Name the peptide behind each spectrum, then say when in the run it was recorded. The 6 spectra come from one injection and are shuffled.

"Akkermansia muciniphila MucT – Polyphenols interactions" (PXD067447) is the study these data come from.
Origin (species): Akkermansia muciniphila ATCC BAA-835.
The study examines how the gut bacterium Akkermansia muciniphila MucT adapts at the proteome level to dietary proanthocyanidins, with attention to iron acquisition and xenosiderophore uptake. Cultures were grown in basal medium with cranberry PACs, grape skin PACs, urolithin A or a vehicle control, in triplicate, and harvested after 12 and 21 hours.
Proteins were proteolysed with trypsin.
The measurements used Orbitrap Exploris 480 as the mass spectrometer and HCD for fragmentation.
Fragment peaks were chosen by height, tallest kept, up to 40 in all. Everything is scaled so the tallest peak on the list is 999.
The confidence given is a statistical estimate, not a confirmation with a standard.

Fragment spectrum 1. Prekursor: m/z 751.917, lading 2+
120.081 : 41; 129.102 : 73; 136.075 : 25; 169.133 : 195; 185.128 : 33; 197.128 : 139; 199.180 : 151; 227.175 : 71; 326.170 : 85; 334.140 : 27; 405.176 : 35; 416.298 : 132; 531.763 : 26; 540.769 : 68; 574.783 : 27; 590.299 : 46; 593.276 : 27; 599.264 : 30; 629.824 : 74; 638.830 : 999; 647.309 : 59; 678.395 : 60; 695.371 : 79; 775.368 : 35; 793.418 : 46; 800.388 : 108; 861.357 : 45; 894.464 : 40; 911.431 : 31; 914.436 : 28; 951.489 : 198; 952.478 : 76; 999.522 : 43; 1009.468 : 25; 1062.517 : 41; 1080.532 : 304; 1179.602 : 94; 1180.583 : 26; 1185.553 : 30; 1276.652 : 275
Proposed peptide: ILPVEGTDFDLRK
Match confidence: firm
Alternatives: none close
Peak assignments:
120.081 : 41 <F immonium>; 129.102 : 73 <y1-H2O>; 136.075 : 25 <?>; 169.133 : 195 <internal PV-CO>; 185.128 : 33 <?>; 197.128 : 139 <internal PV>; 199.180 : 151 <a2>; 227.175 : 71 <b2>; 326.170 : 85 <internal PVE>; 334.140 : 27 <?>; 405.176 : 35 <?>; 416.298 : 132 <y3>; 531.763 : 26 <y9-H2O++>; 540.769 : 68 <y9++>; 574.783 : 27 <?>; 590.299 : 46 <y10++>; 593.276 : 27 <?>; 599.264 : 30 <internal PVEGTD>; 629.824 : 74 <y11-H2O++>; 638.830 : 999 <y11++>; 647.309 : 59 <?>; 678.395 : 60 <y5>; 695.371 : 79 <y12++>; 775.368 : 35 <?>; 793.418 : 46 <y6>; 800.388 : 108 <?>; 861.357 : 45 <?>; 894.464 : 40 <y7>; 911.431 : 31 <?>; 914.436 : 28 <?>; 951.489 : 198 <y8>; 952.478 : 76 <?>; 999.522 : 43 <?>; 1009.468 : 25 <?>; 1062.517 : 41 <y9-H2O>; 1080.532 : 304 <y9>; 1179.602 : 94 <y10>; 1180.583 : 26 <?>; 1185.553 : 30 <?>; 1276.652 : 275 <y11>
Likely co-fragmented peptide: GKLFHDSEPMTSFQGFHMR, 3+, precursor 751.35. Ions: 647.31 y5, 775.37 y6, 914.44 b8, 1009.47 y8
Recorded at 27.7 min

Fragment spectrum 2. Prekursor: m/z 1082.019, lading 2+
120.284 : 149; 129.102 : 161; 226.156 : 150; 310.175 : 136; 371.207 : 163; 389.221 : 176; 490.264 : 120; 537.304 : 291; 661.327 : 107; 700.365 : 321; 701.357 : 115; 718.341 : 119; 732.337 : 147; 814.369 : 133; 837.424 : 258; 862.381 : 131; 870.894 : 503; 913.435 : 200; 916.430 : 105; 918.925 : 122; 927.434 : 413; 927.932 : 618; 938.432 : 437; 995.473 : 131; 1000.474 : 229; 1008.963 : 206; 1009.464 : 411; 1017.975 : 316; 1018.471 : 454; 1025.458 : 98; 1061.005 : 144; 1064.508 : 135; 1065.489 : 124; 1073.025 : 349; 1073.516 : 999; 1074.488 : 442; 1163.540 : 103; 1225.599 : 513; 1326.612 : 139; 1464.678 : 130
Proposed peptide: KPYTGNGGYPQYHYNIYK
Match confidence: firm
Alternatives: none close
Peak assignments:
120.284 : 149 <?>; 129.102 : 161 <y1-H2O>; 226.156 : 150 <b2>; 310.175 : 136 <y2>; 371.207 : 163 <b3-H2O>; 389.221 : 176 <b3>; 490.264 : 120 <b4>; 537.304 : 291 <y4>; 661.327 : 107 <b6>; 700.365 : 321 <y5>; 701.357 : 115 <?>; 718.341 : 119 <b7>; 732.337 : 147 <b13++>; 814.369 : 133 <?>; 837.424 : 258 <y6>; 862.381 : 131 <b15-NH3++>; 870.894 : 503 <b15++>; 913.435 : 200 <?>; 916.430 : 105 <?>; 918.925 : 122 <b16-NH3++>; 927.434 : 413 <b16++>; 927.932 : 618 <b16++ M+1>; 938.432 : 437 <b9>; 995.473 : 131 <?>; 1000.474 : 229 <y7>; 1008.963 : 206 <b17++>; 1009.464 : 411 <y17-NH3++>; 1017.975 : 316 <y17++>; 1018.471 : 454 <b10-NH3>; 1025.458 : 98 <?>; 1061.005 : 144 <?>; 1064.508 : 135 <?>; 1065.489 : 124 <?>; 1073.025 : 349 <precursor-H2O++>; 1073.516 : 999 <precursor-NH3++>; 1074.488 : 442 <?>; 1163.540 : 103 <b11>; 1225.599 : 513 <y9>; 1326.612 : 139 <b12>; 1464.678 : 130 <?>
Recorded at 20.7 min

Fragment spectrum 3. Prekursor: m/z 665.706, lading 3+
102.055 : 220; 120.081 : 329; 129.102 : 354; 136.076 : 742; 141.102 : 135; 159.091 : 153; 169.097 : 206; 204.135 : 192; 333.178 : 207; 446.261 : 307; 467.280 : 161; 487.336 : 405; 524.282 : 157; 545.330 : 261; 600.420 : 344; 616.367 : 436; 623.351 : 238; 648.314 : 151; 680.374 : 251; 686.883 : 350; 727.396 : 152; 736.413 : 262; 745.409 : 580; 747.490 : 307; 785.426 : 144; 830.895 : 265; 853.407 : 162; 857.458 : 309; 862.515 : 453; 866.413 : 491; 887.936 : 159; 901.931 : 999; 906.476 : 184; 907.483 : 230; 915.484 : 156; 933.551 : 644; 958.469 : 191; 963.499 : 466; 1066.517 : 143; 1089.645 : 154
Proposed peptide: APLNQVGPEGVADFLAIRK
Match confidence: firm
Alternatives: none close
Peak assignments:
102.055 : 220 <E immonium>; 120.081 : 329 <F immonium>; 129.102 : 354 <y1-H2O>; 136.076 : 742 <?>; 141.102 : 135 <a2>; 159.091 : 153 <?>; 169.097 : 206 <b2>; 204.135 : 192 <?>; 333.178 : 207 <?>; 446.261 : 307 <?>; 467.280 : 161 <y8++>; 487.336 : 405 <y4>; 524.282 : 157 <b5>; 545.330 : 261 <y10++>; 600.420 : 344 <y5>; 616.367 : 436 <?>; 623.351 : 238 <b6>; 648.314 : 151 <?>; 680.374 : 251 <b7>; 686.883 : 350 <y13++>; 727.396 : 152 <?>; 736.413 : 262 <y14++>; 745.409 : 580 <?>; 747.490 : 307 <y6>; 785.426 : 144 <?>; 830.895 : 265 <?>; 853.407 : 162 <?>; 857.458 : 309 <y16++>; 862.515 : 453 <y7>; 866.413 : 491 <?>; 887.936 : 159 <?>; 901.931 : 999 <?>; 906.476 : 184 <b9>; 907.483 : 230 <?>; 915.484 : 156 <?>; 933.551 : 644 <y8>; 958.469 : 191 <?>; 963.499 : 466 <b10>; 1066.517 : 143 <?>; 1089.645 : 154 <y10>
Likely co-fragmented peptide: KKAEGEGMEMVGRGEAAAIEAVLEGK, 4+, precursor 665.84. Ions: 204.14 y2, 333.18 y3, 446.26 y4, 616.37 y6, 745.41 y7
Recorded at 37.4 min

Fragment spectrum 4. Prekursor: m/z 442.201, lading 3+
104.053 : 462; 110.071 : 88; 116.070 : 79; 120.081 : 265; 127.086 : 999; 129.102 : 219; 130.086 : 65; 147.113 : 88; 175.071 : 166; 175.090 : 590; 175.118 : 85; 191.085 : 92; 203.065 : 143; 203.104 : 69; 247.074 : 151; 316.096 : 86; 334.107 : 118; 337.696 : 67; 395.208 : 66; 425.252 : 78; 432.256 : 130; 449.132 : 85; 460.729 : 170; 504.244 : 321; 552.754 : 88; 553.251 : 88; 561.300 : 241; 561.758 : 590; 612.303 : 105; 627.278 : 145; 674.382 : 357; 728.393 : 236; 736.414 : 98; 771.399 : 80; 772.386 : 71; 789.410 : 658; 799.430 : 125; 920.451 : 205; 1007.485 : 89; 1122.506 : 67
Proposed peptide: AMDSMDLEREK
Match confidence: firm
Alternatives: none close
Peak assignments:
104.053 : 462 <M immonium>; 110.071 : 88 <?>; 116.070 : 79 <?>; 120.081 : 265 <?>; 127.086 : 999 <?>; 129.102 : 219 <y1-H2O>; 130.086 : 65 <y1-NH3>; 147.113 : 88 <y1>; 175.071 : 166 <internal DS-CO>; 175.090 : 590 <a2>; 175.118 : 85 <?>; 191.085 : 92 <?>; 203.065 : 143 <internal DS>; 203.104 : 69 <?>; 247.074 : 151 <internal MD>; 316.096 : 86 <internal MDS-H2O>; 334.107 : 118 <internal MDS>; 337.696 : 67 <y5++>; 395.208 : 66 <y6++>; 425.252 : 78 <?>; 432.256 : 130 <y3>; 449.132 : 85 <internal DSMD>; 460.729 : 170 <y7++>; 504.244 : 321 <y8++>; 552.754 : 88 <y9-H2O++>; 553.251 : 88 <y9-H2O++ M+1>; 561.300 : 241 <y4>; 561.758 : 590 <y9++>; 612.303 : 105 <?>; 627.278 : 145 <y10++>; 674.382 : 357 <y5>; 728.393 : 236 <?>; 736.414 : 98 <?>; 771.399 : 80 <y6-H2O>; 772.386 : 71 <y6-NH3>; 789.410 : 658 <y6>; 799.430 : 125 <?>; 920.451 : 205 <y7>; 1007.485 : 89 <y8>; 1122.506 : 67 <y9>
Recorded at 16.2 min

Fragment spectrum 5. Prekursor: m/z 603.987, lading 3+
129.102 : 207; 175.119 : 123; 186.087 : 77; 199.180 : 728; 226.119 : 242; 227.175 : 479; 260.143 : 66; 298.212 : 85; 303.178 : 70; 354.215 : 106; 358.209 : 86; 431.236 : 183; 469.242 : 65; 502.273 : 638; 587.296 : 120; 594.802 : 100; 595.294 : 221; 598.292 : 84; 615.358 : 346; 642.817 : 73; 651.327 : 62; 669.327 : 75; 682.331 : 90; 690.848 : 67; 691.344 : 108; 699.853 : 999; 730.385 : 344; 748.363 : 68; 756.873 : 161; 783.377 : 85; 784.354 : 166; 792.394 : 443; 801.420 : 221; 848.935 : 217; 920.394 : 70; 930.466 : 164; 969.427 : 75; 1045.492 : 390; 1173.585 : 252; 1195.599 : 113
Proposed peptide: ILANPQKDEADIAQQR
Match confidence: firm
Alternatives: none close
Peak assignments:
129.102 : 207 <?>; 175.119 : 123 <y1>; 186.087 : 77 <internal AN>; 199.180 : 728 <a2>; 226.119 : 242 <internal PQ>; 227.175 : 479 <b2>; 260.143 : 66 <?>; 298.212 : 85 <b3>; 303.178 : 70 <y2>; 354.215 : 106 <internal PQK>; 358.209 : 86 <?>; 431.236 : 183 <y3>; 469.242 : 65 <internal PQKD>; 502.273 : 638 <y4>; 587.296 : 120 <y10++>; 594.802 : 100 <?>; 595.294 : 221 <?>; 598.292 : 84 <?>; 615.358 : 346 <y5>; 642.817 : 73 <y11-NH3++>; 651.327 : 62 <y11++>; 669.327 : 75 <?>; 682.331 : 90 <?>; 690.848 : 67 <y12-H2O++>; 691.344 : 108 <y12-NH3++>; 699.853 : 999 <y12++>; 730.385 : 344 <y6>; 748.363 : 68 <y13-NH3++>; 756.873 : 161 <y13++>; 783.377 : 85 <?>; 784.354 : 166 <?>; 792.394 : 443 <y14++>; 801.420 : 221 <y7>; 848.935 : 217 <y15++>; 920.394 : 70 <?>; 930.466 : 164 <y8>; 969.427 : 75 <?>; 1045.492 : 390 <y9>; 1173.585 : 252 <y10>; 1195.599 : 113 <b11>
Recorded at 17.6 min

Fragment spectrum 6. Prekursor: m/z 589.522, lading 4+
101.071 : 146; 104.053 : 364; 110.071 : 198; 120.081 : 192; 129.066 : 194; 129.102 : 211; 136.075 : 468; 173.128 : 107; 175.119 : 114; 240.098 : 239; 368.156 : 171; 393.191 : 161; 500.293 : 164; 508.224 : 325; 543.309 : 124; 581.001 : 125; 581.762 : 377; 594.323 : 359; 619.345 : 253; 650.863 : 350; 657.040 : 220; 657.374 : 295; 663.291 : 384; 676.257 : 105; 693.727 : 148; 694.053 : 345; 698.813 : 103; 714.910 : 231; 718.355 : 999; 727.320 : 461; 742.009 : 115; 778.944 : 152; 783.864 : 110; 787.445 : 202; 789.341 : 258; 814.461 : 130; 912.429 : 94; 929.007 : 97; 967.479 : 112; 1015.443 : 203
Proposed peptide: MGDEKDLLGAYFCGHPLDSMR
Match confidence: firm
Alternatives: none close
Peak assignments:
101.071 : 146 <internal GA-CO>; 104.053 : 364 <M immonium>; 110.071 : 198 <H immonium>; 120.081 : 192 <F immonium>; 129.066 : 194 <internal GA>; 129.102 : 211 <?>; 136.075 : 468 <Y immonium>; 173.128 : 107 <?>; 175.119 : 114 <y1>; 240.098 : 239 <?>; 368.156 : 171 <?>; 393.191 : 161 <y3>; 500.293 : 164 <?>; 508.224 : 325 <?>; 543.309 : 124 <?>; 581.001 : 125 <?>; 581.762 : 377 <y10++>; 594.323 : 359 <?>; 619.345 : 253 <?>; 650.863 : 350 <?>; 657.040 : 220 <?>; 657.374 : 295 <?>; 663.291 : 384 <y11++>; 676.257 : 105 <b6>; 693.727 : 148 <?>; 694.053 : 345 <?>; 698.813 : 103 <y12++>; 714.910 : 231 <?>; 718.355 : 999 <y6>; 727.320 : 461 <y13++>; 742.009 : 115 <y20+++>; 778.944 : 152 <?>; 783.864 : 110 <y14++>; 787.445 : 202 <?>; 789.341 : 258 <b7>; 814.461 : 130 <?>; 912.429 : 94 <y8>; 929.007 : 97 <?>; 967.479 : 112 <?>; 1015.443 : 203 <y9>
Recorded at 37.1 min